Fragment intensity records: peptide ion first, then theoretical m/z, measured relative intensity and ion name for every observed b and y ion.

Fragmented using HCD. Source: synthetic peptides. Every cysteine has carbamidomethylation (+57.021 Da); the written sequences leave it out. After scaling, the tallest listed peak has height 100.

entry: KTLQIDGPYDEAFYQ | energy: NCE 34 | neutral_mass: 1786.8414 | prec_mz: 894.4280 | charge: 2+
m/e | Int. | Ion
----- | ----- | -----
147.076 | 100 | y1
310.140 | 90 | y2
699.404 | 23 | b6
584.377 | 16 | b5
1131.568 | 16 | b10
1331.648 | 14 | b12
1016.541 | 11 | b9
756.425 | 11 | b7
1260.611 | 8 | b11
471.293 | 8 | b4
566.288 | 6 | b10(2+)
630.809 | 5 | b11(2+)
457.208 | 5 | y3
1478.716 | 4 | b13
230.150 | 4 | b2
343.234 | 3 | b3
657.288 | 2 | y5
427.243 | 2 | b8(2+)
$$$$

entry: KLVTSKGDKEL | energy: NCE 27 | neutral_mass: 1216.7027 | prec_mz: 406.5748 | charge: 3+
m/e | Int. | Ion
----- | ----- | -----
545.311 | 100 | y10(2+)
488.769 | 96 | y9(2+)
561.288 | 78 | y5
439.235 | 40 | y8(2+)
877.463 | 38 | y8
132.102 | 27 | y1
776.415 | 18 | y7
543.811 | 17 | b10(2+)
388.711 | 15 | y7(2+)
345.195 | 13 | y6(2+)
389.239 | 12 | y3
242.186 | 12 | b2
529.334 | 10 | b5
689.383 | 10 | y6
479.290 | 8 | b9(2+)
504.266 | 7 | y4
341.255 | 7 | b3
976.531 | 7 | y9
829.478 | 7 | b8
442.302 | 5 | b4
415.243 | 3 | b8(2+)
329.218 | 3 | b6(2+)
281.148 | 3 | y5(2+)
$$$$

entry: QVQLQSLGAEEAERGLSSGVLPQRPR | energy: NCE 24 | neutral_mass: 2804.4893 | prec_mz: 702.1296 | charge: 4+
m/e | Int. | Ion
----- | ----- | -----
737.061 | 100 | y21(3+)
670.356 | 68 | y19(3+)
779.747 | 64 | y22(3+)
860.128 | 56 | y24(3+)
817.442 | 40 | y23(3+)
708.050 | 26 | y20(3+)
228.134 | 22 | b2
651.348 | 12 | y18(3+)
684.367 | 9 | b6
356.193 | 8 | b3
469.277 | 7 | b4
597.336 | 5 | b5
627.669 | 5 | y17(3+)
877.800 | 5 | b25(3+)
584.655 | 4 | y16(3+)
653.384 | 2 | y5
175.119 | 2 | y1
327.196 | 2 | y5(2+)
541.641 | 2 | y15(3+)
$$$$

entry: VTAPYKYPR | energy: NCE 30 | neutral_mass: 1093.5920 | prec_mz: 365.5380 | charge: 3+
m/e | Int. | Ion
----- | ----- | -----
412.221 | 100 | b7(2+)
412.227 | 100 | y6(2+)
563.330 | 62 | y4
726.393 | 54 | y5
823.435 | 47 | b7
823.446 | 47 | y6
435.235 | 32 | y3
272.172 | 16 | y2
447.745 | 12 | y7(2+)
175.119 | 10 | y1
363.700 | 8 | y5(2+)
201.123 | 5 | b2
498.269 | 4 | y8(2+)
282.169 | 2 | y4(2+)
$$$$

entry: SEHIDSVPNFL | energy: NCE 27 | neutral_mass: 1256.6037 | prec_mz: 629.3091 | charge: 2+
m/e | Int. | Ion
----- | ----- | -----
768.352 | 100 | b7
490.266 | 81 | y4
979.448 | 71 | b9
279.170 | 33 | y2
563.762 | 24 | b10(2+)
669.284 | 19 | b6
582.252 | 16 | b5
467.225 | 11 | b4
354.141 | 10 | b3
1126.516 | 9 | b10
433.206 | 8 | b8(2+)
132.102 | 6 | y1
393.213 | 4 | y3
865.405 | 3 | b8
589.334 | 1 | y5
384.680 | 1 | b7(2+)
$$$$

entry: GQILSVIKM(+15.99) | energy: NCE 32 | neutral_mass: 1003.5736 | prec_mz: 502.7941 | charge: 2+
m/e | Int. | Ion
----- | ----- | -----
186.087 | 100 | b2
294.148 | 43 | y2
593.333 | 33 | y5
299.171 | 32 | b3
407.232 | 24 | y3
706.417 | 23 | y6
166.053 | 11 | y1
819.501 | 11 | y7
506.301 | 8 | y4
412.255 | 2 | b4
499.287 | 1 | b5
598.356 | 1 | b6
353.712 | 1 | y6(2+)
410.254 | 1 | y7(2+)
$$$$

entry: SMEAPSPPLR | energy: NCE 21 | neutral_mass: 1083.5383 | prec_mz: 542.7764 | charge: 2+
m/e | Int. | Ion
----- | ----- | -----
666.393 | 100 | y6
419.159 | 40 | b4
348.122 | 25 | b3
219.080 | 21 | b2
866.473 | 20 | y8
737.430 | 19 | y7
333.700 | 16 | y6(2+)
482.309 | 5 | y4
433.740 | 4 | y8(2+)
$$$$

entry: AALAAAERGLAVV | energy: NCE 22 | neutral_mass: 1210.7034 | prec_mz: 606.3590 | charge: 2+
m/e | Int. | Ion
----- | ----- | -----
498.285 | 100 | b11(2+)
995.563 | 49 | b11
217.155 | 48 | y2
547.819 | 38 | b12(2+)
462.767 | 30 | b10(2+)
256.166 | 26 | b3
327.203 | 23 | b4
924.526 | 18 | b10
885.515 | 15 | y9
398.240 | 15 | b5
288.192 | 15 | y3
814.478 | 13 | y8
956.552 | 11 | y10
535.322 | 8 | y11(2+)
118.086 | 7 | y1
469.277 | 7 | b6
1094.632 | 6 | b12
743.441 | 6 | y7
143.081 | 4 | b2
754.421 | 4 | b8
614.398 | 3 | y6
598.320 | 3 | b7
811.442 | 2 | b9
406.225 | 2 | b9(2+)
458.297 | 2 | y5
478.780 | 2 | y10(2+)
1069.636 | 1 | y11
401.276 | 1 | y4
443.261 | 1 | y9(2+)
570.840 | 1 | y12(2+)
1140.674 | 1 | y12
$$$$

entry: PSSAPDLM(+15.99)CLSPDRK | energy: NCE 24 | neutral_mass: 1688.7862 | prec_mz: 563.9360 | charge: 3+
m/e | Int. | Ion
----- | ----- | -----
753.358 | 100 | y13(2+)
674.323 | 96 | y11(2+)
796.874 | 92 | y14(2+)
602.326 | 40 | y5
185.092 | 31 | b2
709.842 | 31 | y12(2+)
515.294 | 29 | y4
568.284 | 25 | y9(2+)
343.161 | 23 | b4
668.325 | 19 | b7
875.440 | 18 | y7
555.241 | 17 | b6
147.113 | 16 | y1
303.214 | 13 | y2
511.742 | 11 | y8(2+)
258.150 | 9 | y4(2+)
301.666 | 8 | y5(2+)
815.360 | 8 | b8
272.124 | 7 | b3
$$$$

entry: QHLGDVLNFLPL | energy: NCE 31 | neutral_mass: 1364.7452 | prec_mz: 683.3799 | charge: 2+
m/e | Int. | Ion
----- | ----- | -----
229.155 | 100 | y2
1024.521 | 18 | b9
1137.605 | 16 | b10
877.453 | 13 | b8
650.326 | 7 | b6
763.410 | 6 | b7
439.230 | 4 | b8(2+)
342.239 | 3 | y3
512.764 | 2 | b9(2+)
379.209 | 2 | b3
266.125 | 2 | b2
551.257 | 1 | b5
382.208 | 1 | b7(2+)
436.230 | 1 | b4
132.102 | 1 | y1
$$$$